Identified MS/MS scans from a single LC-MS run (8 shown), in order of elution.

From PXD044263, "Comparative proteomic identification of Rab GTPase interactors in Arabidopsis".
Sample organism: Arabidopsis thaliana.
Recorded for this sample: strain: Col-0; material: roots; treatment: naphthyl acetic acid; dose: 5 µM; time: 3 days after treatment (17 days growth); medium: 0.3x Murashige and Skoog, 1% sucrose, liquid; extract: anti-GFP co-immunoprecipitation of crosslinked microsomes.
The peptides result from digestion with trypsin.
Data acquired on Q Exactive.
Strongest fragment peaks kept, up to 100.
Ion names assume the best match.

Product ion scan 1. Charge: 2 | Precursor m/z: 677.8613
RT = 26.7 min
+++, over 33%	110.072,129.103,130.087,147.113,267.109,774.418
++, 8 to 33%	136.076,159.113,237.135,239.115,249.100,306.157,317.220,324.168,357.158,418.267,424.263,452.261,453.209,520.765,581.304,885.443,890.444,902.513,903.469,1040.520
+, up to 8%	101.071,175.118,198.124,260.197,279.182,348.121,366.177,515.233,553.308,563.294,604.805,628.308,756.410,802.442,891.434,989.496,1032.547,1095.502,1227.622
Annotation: 101.071 immonium Q, 110.072 immonium H, 129.103 y(1)-H2O, 130.087 y(1)-NH3, 147.113 y(1), 198.124 b(2)-H2O, 237.135 int. VH, 239.115 int. HE-CO, 249.100 int. HE-H2O, 260.197 y(2), 267.109 int. HE, 306.157 int. SVH-H2O, 317.220 y(3), 324.168 int. SVH, 357.158 int. PMQ, 366.177 int. VHE, 418.267 y(4), 424.263 a(4), 452.261 b(4), 453.209 int. SVHE, 520.765 y(9)++, 553.308 a(5), 563.294 b(5)-H2O, 581.304 b(5), 604.805 b(11)++, 756.410 y(7)-H2O, 774.418 y(7), 885.443 y(8)-H2O, 903.469 y(8), 1040.520 y(9)
Best hit: KSVHEPMQTGLK, secure
Molecular formula: C58H99N17O18S | Matched intensity: 86%

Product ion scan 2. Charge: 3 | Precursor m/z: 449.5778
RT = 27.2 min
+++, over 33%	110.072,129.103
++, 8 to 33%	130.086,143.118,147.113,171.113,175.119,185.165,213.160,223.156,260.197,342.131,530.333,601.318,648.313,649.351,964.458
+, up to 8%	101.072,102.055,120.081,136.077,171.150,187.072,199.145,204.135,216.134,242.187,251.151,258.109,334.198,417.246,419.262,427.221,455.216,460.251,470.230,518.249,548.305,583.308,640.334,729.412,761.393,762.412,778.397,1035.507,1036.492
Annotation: 102.055 immonium E, 129.103 y(1)-H2O, 130.086 y(1)-NH3, 147.113 y(1), 185.165 a(2), 204.135 y(2), 213.160 b(2), 258.109 int. AGE, 419.262 y(4), 518.249 y(10)++, 548.305 y(5), 649.351 y(6), 778.397 y(7), 964.458 y(9), 1035.507 y(10)
Best hit: IVVAGEETESKGK, secure
Molecular formula: C57H99N15O22 | Matched intensity: 47% | Taxon: Arabidopsis thaliana

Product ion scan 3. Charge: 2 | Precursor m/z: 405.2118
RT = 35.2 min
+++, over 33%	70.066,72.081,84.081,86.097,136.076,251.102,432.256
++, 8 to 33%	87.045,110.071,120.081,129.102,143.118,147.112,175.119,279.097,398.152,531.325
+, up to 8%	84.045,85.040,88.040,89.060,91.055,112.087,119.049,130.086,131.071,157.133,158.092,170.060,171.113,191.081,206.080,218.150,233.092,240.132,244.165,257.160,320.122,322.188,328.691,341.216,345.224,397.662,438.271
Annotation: 72.081 immonium V, 88.040 a(1), 112.087 immonium R-NH3, 136.076 immonium Y, 143.118 int. AV-CO, 158.092 y(1)-NH3, 171.113 int. AV, 175.119 y(1), 251.102 a(2), 257.160 y(2)-NH3, 279.097 b(2), 345.224 y(3), 432.256 y(4), 531.325 y(5)
Best hit: DYVSAVR, probable
Molecular formula: C35H56N10O12 | Matched intensity: 55%

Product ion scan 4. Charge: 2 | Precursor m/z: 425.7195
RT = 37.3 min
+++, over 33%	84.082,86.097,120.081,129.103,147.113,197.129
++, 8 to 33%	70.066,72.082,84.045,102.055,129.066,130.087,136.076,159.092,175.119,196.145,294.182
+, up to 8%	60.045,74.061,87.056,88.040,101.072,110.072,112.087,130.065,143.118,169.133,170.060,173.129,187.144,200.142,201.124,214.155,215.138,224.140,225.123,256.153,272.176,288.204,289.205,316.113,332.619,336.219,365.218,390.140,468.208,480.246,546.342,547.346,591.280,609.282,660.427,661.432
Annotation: 84.045 immonium E-H2O, 84.082 immonium K-NH3, 86.097 immonium L/I, 88.040 immonium D, 101.072 a(1), 102.055 immonium E, 120.081 immonium F, 129.103 y(1)-H2O, 130.087 y(1)-NH3, 147.113 y(1), 214.155 a(2), 224.140 b(2)-H2O, 225.123 b(2)-NH3, 294.182 y(2), 316.113 int. EDA, 365.218 y(3), 468.208 b(4)-H2O, 480.246 y(4), 591.280 y(5)-H2O, 609.282 y(5)
Best hit: QIEDAFK, secure
Molecular formula: C38H59N9O13 | Matched intensity: 65% | Taxon: Arabidopsis thaliana

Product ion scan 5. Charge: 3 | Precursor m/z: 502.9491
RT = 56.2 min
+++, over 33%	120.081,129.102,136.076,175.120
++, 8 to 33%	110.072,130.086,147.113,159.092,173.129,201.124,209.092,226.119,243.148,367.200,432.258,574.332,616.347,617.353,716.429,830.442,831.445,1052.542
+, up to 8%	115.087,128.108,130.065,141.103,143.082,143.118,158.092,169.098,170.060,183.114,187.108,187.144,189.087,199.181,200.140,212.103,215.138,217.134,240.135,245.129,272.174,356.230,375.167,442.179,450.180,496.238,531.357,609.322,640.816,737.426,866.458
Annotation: 129.102 y(1)-H2O, 130.086 y(1)-NH3, 136.076 immonium Y, 147.113 y(1), 159.092 immonium W, 356.230 int. NKI, 367.200 y(3), 496.238 y(4), 609.322 y(5), 737.426 y(6), 866.458 y(7), 1052.542 y(8)
Best hit: VNKIWEKLEGYK, secure
Molecular formula: C71H111N17O19 | Matched intensity: 40%

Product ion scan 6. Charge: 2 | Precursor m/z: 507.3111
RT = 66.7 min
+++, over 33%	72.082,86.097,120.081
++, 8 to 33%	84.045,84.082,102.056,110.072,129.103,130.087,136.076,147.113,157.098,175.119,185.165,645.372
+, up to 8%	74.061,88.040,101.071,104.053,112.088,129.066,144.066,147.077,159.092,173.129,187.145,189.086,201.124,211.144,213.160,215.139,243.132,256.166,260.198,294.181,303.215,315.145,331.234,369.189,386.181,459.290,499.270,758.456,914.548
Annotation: 72.082 immonium V, 84.045 immonium Q-NH3, 84.082 immonium K-NH3, 86.097 immonium L/I, 101.071 immonium Q, 129.103 a(2), 130.087 y(1)-NH3, 147.113 y(1), 157.098 b(2), 159.092 immonium W, 185.165 int. VI-CO, 213.160 int. VI, 256.166 b(3), 260.198 y(2), 315.145 int. WQ, 331.234 y(3), 386.181 int. WQA, 459.290 y(4), 499.270 int. IWQA, 645.372 y(5), 758.456 y(6), 914.548 y(8)
Best hit: VGVIWQALK, secure
Molecular formula: C49H80N12O11 | Matched intensity: 73%

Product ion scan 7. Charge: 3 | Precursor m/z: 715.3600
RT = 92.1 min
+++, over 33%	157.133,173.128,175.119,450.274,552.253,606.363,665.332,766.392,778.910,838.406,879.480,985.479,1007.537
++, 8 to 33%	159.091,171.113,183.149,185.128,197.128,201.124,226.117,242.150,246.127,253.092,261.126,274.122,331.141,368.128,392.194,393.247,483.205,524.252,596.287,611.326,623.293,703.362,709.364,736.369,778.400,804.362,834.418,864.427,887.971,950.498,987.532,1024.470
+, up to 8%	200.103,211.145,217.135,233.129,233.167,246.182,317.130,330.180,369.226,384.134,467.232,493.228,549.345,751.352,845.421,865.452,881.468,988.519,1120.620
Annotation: 157.133 a(2), 171.113 int. LG, 185.128 b(2), 197.128 y(3)++, 200.103 int. AQ, 242.150 b(3), 246.127 int. C[+57.0215]L-CO, 246.182 y(2), 261.126 int. M[+15.9949]I, 274.122 int. C[+57.0215]L, 317.130 int. C[+57.0215]GV, 331.141 int. C[+57.0215]LG, 368.128 int. GYM[+15.9949], 393.247 y(3), 450.274 y(4), 524.252 a(5), 549.345 y(5), 552.253 b(5), 606.363 y(6), 665.332 b(6), 709.364 prec-H2O+++, 736.369 b(7), 766.392 y(7), 864.427 b(8), 879.480 y(8), 950.498 y(9), 1007.537 y(10), 1024.470 b(9), 1120.620 y(11)
Best hit: ALGYM[+15.9949]IAQC[+57.0215]LGAIC[+57.0215]GVGFVK, secure
Molecular formula: C95H154N24O26S3 | Matched intensity: 57%

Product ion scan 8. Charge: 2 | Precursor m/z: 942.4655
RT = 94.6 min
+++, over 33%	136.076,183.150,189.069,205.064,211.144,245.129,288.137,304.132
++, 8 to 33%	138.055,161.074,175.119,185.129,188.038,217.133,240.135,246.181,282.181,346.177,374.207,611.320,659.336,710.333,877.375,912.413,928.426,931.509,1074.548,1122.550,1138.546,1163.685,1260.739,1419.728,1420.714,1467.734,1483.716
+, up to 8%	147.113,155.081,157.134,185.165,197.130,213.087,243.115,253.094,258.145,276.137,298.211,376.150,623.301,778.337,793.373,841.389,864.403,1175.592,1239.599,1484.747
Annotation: 147.113 y(1), 205.064 b(2), 240.135 b(3)-CH4SO, 246.181 y(2), 276.137 a(3), 282.181 int. PLA, 304.132 b(3), 346.177 int. PFT, 623.301 y(5), 710.333 y(6), 912.413 y(8), 1122.550 y(10)
Best hit: GM[+15.9949]VLPFTPLAMSFDDVK, probable or GMVLPFTPLAM[+15.9949]SFDDVK, outside chance
Too few site-determining ions to place the modification firmly.
Molecular formula: C86H134N18O25S2 | Matched intensity: 31%